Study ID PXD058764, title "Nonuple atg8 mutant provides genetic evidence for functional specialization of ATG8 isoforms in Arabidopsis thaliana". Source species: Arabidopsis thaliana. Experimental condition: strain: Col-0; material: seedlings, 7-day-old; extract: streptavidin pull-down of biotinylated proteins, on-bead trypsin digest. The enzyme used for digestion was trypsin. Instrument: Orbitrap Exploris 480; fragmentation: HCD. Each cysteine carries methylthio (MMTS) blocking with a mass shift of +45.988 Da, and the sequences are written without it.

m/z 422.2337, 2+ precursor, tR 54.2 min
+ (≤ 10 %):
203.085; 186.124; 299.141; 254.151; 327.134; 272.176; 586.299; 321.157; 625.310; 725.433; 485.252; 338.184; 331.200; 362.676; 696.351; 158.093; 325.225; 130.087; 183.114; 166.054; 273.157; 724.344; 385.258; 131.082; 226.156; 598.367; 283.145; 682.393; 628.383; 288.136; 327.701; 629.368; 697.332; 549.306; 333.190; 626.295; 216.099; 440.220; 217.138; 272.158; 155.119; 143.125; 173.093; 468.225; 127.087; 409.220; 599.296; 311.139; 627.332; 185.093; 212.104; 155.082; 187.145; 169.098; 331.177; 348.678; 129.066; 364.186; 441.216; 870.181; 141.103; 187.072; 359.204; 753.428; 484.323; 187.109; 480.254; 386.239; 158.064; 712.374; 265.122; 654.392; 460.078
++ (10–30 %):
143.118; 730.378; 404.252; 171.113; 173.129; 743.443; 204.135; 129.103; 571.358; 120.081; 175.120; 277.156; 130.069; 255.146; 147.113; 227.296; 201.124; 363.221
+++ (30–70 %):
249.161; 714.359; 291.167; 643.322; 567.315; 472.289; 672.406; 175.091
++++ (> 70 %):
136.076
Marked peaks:
- 136.076: Imm-Y
- 249.161: a2
- 291.167: y3
- 567.315: y5
- 730.378: y6
- 404.252: y4
- 204.135: y2
- 129.103: y1-H2O
- 277.156: b2
- 147.113: y1
- 186.124: y2-H2O
- 130.087: y1-NH3
- 273.157: y3-H2O
- 549.306: y5-H2O
- 440.220: b3
- 364.186: int(YLS)
- 187.109: y2-NH3
- 386.239: y4-H2O
- 712.374: y6-H2O
Likeliest peptide: LYYLSGK - 99%
Formula: C41H62N8O11 | Calculated monoisotopic mass: 842.4538 Da | Precursor mass error: -1.1 ppm | Backbone bonds with an ion: 6 of 6 | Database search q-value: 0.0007